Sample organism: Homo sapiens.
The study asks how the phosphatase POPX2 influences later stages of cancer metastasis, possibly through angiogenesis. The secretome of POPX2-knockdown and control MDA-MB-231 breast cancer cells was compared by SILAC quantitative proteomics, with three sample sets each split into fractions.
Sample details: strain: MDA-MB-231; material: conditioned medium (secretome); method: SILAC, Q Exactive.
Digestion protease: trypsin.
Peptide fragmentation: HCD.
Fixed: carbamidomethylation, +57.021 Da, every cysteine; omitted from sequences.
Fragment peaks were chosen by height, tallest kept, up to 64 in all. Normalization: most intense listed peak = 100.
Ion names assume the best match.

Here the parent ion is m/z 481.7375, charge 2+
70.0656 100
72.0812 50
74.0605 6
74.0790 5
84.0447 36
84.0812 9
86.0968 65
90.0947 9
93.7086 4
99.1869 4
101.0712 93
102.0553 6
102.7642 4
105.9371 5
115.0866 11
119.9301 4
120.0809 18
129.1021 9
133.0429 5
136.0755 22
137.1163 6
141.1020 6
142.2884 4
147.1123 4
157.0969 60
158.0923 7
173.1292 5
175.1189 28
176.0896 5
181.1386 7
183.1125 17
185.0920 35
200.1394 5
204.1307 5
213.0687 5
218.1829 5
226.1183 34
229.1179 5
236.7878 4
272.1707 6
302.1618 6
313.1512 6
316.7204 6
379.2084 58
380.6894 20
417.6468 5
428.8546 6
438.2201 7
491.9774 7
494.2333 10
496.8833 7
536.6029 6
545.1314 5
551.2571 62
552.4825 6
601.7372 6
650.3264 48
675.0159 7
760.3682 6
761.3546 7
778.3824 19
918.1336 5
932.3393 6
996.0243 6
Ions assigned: {"175.1189": "y1", "379.2084": "y3", "494.2333": "y4", "551.2571": "y5", "650.3264": "y6", "778.3824": "y7", "438.2201": "y8 2+", "185.0920": "b2", "313.1512": "b3", "158.0923": "y1-NH3", "761.3546": "y7-NH3", "157.0969": "a2", "226.1183": "int PQ", "70.0656": "Imm-P", "72.0812": "Imm-V", "84.0447": "Imm-Q-NH3", "101.0712": "Imm-Q", "120.0809": "Imm-F"}
Best hit: SPQVGN(deam)GFR
Confidence: very strong
Molecular formula: C41H63N13O14
Theoretical neutral mass: 961.4617 Da
Precursor mass error: -1.3 ppm
Matched intensity: 65%
Cleavages seen: 7 of 8
Source protein: Protocadherin Fat 1 (FAT1, Q14517)
Position in protein: 3966-3974
Species: Homo sapiens
Stretches of unproven order: G7-F8